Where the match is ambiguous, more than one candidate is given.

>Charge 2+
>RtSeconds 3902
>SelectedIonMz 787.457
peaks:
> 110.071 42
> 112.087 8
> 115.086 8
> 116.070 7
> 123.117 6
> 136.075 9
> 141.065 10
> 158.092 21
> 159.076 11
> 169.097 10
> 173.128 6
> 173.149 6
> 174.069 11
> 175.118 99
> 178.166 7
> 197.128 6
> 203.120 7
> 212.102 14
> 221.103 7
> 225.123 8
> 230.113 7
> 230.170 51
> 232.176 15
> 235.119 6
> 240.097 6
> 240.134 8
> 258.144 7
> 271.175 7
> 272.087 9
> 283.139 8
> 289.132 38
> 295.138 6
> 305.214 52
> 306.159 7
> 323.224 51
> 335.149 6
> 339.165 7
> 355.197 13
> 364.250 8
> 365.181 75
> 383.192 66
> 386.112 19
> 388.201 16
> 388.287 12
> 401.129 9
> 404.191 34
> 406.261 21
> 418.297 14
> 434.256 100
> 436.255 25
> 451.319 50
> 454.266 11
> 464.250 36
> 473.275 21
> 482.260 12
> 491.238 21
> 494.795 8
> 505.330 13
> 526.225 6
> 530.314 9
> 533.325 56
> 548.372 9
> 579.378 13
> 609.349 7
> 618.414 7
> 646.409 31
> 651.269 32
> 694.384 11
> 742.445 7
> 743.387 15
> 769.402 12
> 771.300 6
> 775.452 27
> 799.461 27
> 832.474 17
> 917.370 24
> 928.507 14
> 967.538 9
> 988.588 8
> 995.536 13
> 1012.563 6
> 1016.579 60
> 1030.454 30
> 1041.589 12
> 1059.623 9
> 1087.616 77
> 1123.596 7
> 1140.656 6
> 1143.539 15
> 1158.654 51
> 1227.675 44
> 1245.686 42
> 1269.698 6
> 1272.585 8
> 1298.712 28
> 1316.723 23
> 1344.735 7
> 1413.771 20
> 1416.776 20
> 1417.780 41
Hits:
1. [TMTpro]-EVIEGYQK[TMTpro], very high, 99%
Share of listed intensity explained: 24% | Cleavages seen: 7 of 7 | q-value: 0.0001 | Organism: Mus musculus | Order not fixed by the main ion series: none
Explained peaks:
136.075,immonium Y
305.214,intact tag
406.261,a1
434.256,b1
451.319,y1
505.330,a2
533.325,b2
579.378,y2
618.414,a3
646.409,b3
742.445,y3
775.452,b4
799.461,y4
832.474,b5
928.507,y5
967.538,a6
995.536,b6
1041.589,y6
1123.596,b7
1140.656,y7

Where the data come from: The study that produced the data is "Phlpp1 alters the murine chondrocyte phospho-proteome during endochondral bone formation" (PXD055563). The origin of the sample is Mus musculus. Experimental condition: material: chondrocytes; extract: total protein (unenriched); fraction: 12. The proteins underwent trypsin digestion. Run on Orbitrap Fusion Lumos.